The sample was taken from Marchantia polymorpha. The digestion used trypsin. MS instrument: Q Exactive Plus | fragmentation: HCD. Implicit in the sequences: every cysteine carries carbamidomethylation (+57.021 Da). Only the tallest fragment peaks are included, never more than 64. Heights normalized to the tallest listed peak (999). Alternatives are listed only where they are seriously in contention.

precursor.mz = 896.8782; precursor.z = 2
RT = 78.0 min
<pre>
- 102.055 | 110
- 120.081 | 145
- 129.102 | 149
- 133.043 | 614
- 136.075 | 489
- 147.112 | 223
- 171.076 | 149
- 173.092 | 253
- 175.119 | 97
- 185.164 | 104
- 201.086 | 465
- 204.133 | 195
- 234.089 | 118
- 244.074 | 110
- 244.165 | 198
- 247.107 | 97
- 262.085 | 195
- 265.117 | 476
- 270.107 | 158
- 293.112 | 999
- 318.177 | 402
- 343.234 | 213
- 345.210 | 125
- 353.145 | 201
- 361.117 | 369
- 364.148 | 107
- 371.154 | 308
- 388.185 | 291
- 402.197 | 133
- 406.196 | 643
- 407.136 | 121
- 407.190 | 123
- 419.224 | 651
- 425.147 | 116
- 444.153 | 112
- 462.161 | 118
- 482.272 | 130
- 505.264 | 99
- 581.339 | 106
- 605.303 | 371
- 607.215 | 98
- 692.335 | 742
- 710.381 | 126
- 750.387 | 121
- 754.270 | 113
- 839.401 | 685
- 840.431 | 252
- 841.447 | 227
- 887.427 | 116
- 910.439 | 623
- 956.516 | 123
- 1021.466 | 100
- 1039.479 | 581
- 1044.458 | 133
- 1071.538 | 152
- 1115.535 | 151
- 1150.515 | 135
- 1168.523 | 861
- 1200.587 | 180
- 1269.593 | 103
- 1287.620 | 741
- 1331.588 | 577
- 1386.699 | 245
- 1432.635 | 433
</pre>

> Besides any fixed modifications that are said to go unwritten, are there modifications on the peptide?
No reportable modification.

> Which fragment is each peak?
{"imm. E": 102.055, "imm. F": 120.081, "y1-H2O": 129.102, "imm. C(cam)": 133.043, "imm. Y": 136.075, "y1": 147.112, "a2": 173.092, "b2": 201.086, "y2": 204.133, "int CT-CO": 234.089, "int CT-H2O": 244.074, "int TY-H2O": 247.107, "int CT": 262.085, "int TY": 265.117, "y3": 318.177, "b3": 361.117, "y4-NH3": 402.197, "int CTY-H2O": 407.136, "y4": 419.224, "int CTY": 425.147, "b4-H2O": 444.153, "b4": 462.161, "y5": 605.303, "b5-H2O": 607.215, "y6": 692.335, "b6": 754.270, "y7": 839.401, "y8": 910.439, "y9-H2O": 1021.466, "y9": 1039.479, "y10-H2O": 1150.515, "y10": 1168.523, "y11": 1331.588, "y12": 1432.635}

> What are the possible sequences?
{"AECTYEEAFSWTNGK": 0.99}
Further peaks fit a co-eluting peptide: EYLVSEDFVEVHTPK, charge 2, m/z 896.44; its peaks: y2 244.165, b2 293.112, y3 345.210, b3 406.196, y4 482.272, b4 505.264, y5 581.339, y6 710.381, y8 956.516, y9 1071.538, y10 1200.587, y11 1287.620